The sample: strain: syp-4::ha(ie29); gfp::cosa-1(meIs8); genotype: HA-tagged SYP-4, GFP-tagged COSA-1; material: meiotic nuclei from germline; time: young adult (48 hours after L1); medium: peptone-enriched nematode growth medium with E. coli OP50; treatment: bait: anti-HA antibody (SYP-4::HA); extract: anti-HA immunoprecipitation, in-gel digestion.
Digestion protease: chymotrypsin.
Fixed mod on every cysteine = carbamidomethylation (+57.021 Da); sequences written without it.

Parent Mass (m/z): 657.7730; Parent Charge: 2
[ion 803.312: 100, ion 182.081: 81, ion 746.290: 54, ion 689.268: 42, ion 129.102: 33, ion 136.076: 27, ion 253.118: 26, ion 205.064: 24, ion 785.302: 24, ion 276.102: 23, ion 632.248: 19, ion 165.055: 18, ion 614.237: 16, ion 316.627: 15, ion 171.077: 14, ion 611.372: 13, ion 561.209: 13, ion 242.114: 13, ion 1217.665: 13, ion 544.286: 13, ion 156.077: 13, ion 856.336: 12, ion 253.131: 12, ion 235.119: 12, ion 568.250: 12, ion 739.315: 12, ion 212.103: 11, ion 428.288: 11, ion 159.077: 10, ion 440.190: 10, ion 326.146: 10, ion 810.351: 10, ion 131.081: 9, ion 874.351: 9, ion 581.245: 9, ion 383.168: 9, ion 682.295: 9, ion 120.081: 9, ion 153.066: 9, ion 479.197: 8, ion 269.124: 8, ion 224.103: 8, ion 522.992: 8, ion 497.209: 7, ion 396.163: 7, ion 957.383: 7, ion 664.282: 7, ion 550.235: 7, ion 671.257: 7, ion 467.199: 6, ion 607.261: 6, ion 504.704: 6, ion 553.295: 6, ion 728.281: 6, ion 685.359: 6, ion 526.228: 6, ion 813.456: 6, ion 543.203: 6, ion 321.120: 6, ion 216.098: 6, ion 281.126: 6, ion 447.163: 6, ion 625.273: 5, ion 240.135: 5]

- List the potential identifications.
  {"M(ox)GAGGGGGAGGGATSAY": "secure, 99%"}

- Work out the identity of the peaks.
  182.081 = y1+; 253.118 = y2+; 205.064 = b2+; 276.102 = b3+; 447.163 = b6+; 561.209 = b8+; 632.248 = b9+; 689.268 = b10+; 746.290 = b11+; 803.312 = b12+; 874.351 = b13+; 212.103 = b3-CH4SO+; 269.124 = b4-CH4SO+; 326.146 = b5-CH4SO+; 383.168 = b6-CH4SO+; 440.190 = b7-CH4SO+; 497.209 = b8-CH4SO+; 543.203 = b8-H2O+; 568.250 = b9-CH4SO+; 614.237 = b9-H2O+; 625.273 = b10-CH4SO+; 671.257 = b10-H2O+; 682.295 = b11-CH4SO+; 728.281 = b11-H2O+; 739.315 = b12-CH4SO+; 785.302 = b12-H2O+; 810.351 = b13-CH4SO+; 856.336 = b13-H2O+; 957.383 = b14-H2O+; 131.081 = int(SA-CO); 159.077 = int(SA); 136.076 = Imm-Y

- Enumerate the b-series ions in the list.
  b2, b3, b6, b8, b9, b10, b11, b12 and b13.